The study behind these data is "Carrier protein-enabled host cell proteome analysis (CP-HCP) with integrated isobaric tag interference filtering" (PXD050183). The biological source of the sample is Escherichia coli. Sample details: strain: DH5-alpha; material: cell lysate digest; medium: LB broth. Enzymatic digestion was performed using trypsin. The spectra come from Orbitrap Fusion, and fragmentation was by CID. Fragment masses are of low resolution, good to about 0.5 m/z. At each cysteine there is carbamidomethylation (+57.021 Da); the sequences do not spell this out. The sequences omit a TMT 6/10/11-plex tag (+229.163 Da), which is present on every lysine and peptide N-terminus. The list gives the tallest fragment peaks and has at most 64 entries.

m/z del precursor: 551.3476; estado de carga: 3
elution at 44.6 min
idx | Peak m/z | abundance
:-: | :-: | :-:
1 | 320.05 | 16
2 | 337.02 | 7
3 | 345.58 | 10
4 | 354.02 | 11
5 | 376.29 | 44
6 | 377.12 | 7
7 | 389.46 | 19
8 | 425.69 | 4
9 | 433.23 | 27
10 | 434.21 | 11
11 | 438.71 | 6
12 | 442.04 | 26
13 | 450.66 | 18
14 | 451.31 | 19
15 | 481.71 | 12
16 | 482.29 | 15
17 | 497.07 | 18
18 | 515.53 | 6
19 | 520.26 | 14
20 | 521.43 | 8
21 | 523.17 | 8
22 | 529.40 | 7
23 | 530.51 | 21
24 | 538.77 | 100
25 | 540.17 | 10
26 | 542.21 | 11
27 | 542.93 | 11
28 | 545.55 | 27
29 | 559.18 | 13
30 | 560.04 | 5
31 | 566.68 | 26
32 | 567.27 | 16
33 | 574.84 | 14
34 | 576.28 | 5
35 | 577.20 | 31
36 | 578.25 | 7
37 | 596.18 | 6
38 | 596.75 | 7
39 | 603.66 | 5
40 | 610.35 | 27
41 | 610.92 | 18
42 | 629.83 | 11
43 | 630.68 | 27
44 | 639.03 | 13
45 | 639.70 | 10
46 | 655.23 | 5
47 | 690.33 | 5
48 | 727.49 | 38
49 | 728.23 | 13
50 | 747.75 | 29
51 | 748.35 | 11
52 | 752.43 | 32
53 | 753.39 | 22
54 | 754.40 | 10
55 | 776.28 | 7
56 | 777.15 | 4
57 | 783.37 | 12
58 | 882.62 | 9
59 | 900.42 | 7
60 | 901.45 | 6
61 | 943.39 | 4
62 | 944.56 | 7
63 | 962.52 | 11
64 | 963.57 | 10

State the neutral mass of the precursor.
By the relation M = (m/z − 1.00728) × 3, M is 1651.021 Da.

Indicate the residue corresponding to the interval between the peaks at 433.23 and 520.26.
A difference of 87.03 is observed; it matches serine (S), residue mass 87.03.

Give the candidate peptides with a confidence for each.
PSQPLPIIGSGK (99%)

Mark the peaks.
| m/z | ion |
|---|---|
| 376.29 | y1 |
| 377.12 | y1+i |
| 433.23 | y2 |
| 434.21 | y2+i |
| 450.66 | y7^2 |
| 481.71 | b7^2 |
| 520.26 | y3 |
| 529.40 | b8-H2O^2 |
| 538.77 | b8^2 |
| 542.21 | b3 |
| 545.55 | precursor-H2O^3 |
| 559.18 | y4-H2O |
| 560.04 | y4-H2O+i |
| 577.20 | y4 |
| 578.25 | y4+i |
| 610.35 | b10^2 |
| 639.03 | b11^2 |
| 690.33 | y5 |
| 752.43 | b5 |
| 900.42 | y7 |
| 944.56 | b7-H2O |
| 962.52 | b7 |

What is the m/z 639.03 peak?
The peak at m/z 639.03 comes from b11^2, that is, the first 11 residues (PSQPLPIIGSG), charge 2+.

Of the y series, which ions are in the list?
y1, y2, y3, y4, y5 and y7.

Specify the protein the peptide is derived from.
Oxidoreductase YdhF (ydhF, P76187), residues 254 to 265.

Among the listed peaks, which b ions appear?
b3, b5, b7, b8, b10 and b11.